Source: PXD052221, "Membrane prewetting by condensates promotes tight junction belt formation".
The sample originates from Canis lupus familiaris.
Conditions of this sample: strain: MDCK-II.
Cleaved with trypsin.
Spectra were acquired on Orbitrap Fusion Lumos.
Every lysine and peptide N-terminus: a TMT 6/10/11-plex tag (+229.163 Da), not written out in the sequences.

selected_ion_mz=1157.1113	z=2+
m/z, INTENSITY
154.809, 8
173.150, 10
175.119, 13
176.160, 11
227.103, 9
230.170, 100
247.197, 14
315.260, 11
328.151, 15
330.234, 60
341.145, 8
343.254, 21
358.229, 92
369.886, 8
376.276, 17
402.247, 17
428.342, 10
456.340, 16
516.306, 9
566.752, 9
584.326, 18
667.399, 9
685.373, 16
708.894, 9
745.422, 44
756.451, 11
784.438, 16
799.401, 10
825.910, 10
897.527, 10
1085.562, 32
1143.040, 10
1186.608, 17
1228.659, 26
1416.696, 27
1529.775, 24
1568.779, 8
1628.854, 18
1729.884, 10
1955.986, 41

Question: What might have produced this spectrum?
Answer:
1. QPETVLTETPQDTIELNR - firm

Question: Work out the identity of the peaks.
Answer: y1 = 175.119, int(PE) = 227.103, tag ion = 230.170, int(PET) = 328.151, a1 = 330.234, int(PQD) = 341.145, b1 = 358.229, y3 = 402.247, b3 = 584.326, b4 = 685.373, y6 = 745.422, b5 = 784.438, b6 = 897.527, y9 = 1085.562, y10 = 1186.608, b9 = 1228.659, y12 = 1416.696, y13 = 1529.775, b12 = 1568.779, y14 = 1628.854, y15 = 1729.884, y17 = 1955.986